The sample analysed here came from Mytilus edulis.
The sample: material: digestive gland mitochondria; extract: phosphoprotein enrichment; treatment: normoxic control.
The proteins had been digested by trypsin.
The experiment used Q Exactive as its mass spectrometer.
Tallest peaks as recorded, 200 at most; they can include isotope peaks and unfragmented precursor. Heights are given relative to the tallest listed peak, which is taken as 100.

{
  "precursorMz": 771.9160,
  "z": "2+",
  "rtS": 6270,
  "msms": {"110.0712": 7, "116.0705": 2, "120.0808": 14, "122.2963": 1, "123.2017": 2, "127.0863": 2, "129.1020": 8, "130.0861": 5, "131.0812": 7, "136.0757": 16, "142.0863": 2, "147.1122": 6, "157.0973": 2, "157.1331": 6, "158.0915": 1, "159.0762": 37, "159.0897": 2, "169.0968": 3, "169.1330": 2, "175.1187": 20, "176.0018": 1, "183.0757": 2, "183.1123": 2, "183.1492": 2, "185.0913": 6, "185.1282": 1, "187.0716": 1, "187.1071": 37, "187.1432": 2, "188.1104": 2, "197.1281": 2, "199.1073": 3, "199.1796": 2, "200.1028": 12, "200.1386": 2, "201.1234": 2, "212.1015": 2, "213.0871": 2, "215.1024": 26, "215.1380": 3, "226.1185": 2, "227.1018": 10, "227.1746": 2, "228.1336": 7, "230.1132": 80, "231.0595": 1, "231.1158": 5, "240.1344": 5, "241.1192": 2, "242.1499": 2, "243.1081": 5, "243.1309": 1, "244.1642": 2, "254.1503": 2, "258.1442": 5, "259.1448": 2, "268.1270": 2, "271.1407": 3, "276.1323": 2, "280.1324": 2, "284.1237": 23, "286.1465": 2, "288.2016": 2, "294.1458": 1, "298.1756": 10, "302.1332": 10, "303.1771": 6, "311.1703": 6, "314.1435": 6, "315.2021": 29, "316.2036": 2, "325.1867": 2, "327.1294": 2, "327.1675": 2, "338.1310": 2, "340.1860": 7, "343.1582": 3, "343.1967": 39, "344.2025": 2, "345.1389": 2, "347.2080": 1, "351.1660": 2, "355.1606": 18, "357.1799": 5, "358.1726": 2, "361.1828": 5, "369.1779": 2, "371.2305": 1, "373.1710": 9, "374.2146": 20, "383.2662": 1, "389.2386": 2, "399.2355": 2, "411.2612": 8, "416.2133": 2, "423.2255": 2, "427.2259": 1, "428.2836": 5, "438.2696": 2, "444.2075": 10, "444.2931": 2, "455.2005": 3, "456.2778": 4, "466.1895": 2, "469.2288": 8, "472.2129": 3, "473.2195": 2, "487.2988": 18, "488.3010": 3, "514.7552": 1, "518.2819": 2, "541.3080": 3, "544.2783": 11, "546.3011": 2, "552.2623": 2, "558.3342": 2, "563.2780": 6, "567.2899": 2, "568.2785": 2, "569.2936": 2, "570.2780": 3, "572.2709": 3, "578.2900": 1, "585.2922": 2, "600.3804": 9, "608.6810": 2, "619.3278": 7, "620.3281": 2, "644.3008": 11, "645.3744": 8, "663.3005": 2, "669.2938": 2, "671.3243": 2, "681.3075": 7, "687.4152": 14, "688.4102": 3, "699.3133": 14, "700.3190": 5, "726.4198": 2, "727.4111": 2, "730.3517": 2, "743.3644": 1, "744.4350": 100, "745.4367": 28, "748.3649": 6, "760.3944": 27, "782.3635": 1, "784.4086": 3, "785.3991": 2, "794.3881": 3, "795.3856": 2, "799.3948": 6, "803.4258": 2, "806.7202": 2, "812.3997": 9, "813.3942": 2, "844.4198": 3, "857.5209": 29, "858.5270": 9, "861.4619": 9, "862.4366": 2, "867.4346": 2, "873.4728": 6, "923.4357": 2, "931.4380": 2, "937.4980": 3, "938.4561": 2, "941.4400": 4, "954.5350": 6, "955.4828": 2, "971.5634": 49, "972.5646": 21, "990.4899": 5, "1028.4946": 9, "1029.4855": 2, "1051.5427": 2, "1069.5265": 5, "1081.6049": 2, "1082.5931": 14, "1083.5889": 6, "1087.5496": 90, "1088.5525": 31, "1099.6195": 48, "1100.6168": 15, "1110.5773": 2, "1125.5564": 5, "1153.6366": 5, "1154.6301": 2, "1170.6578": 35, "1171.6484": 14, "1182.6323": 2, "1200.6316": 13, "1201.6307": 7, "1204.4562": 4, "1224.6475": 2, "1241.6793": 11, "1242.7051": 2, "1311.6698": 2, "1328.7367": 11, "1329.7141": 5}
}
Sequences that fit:
  TGAIIPELETEIEK (99%)
Formula: C68H115N15O25
Monoisotopic mass: 1541.8189 Da
Error: -0.9 ppm
Share of listed intensity explained: 31%
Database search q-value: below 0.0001
Protein: 5'-nucleotidase domain-containing protein 3,5'-nucleotidase domain-containing protein 2 (MEDL_45069, A0A8S3TFP5)
Taxon: Mytilus edulis
Precursor neutral mass: 1541.817 Da
Matched peaks:
147.1122  y1
389.2386  y3
518.2819  y4
619.3278  y5
748.3649  y6
861.4619  y7
990.4899  y8
1087.5496  y9
544.2783  y9 2+
1200.6316  y10
159.0762  b2
230.1132  b3
343.1967  b4
456.2778  b5
129.1020  y1-H2O
130.0861  y1-NH3
258.1442  y2-H2O
371.2305  y3-H2O
844.4198  y7-NH3
1182.6323  y10-H2O
212.1015  b3-H2O
325.1867  b4-H2O
438.2696  b5-H2O
131.0812  a2
315.2021  a4
428.2836  a5
242.1499  int. GAI
340.1860  int. IPE
469.2288  int. PELE
473.2195  int. ELET
570.2780  int. PELET
699.3133  int. PELETE
231.1158  b3 isotope
259.1448  y2-H2O isotope
316.2036  a4 isotope
344.2025  b4 isotope
620.3281  y5 isotope
700.3190  int. PELETE isotope
1088.5525  y9 isotope
1201.6307  y10 isotope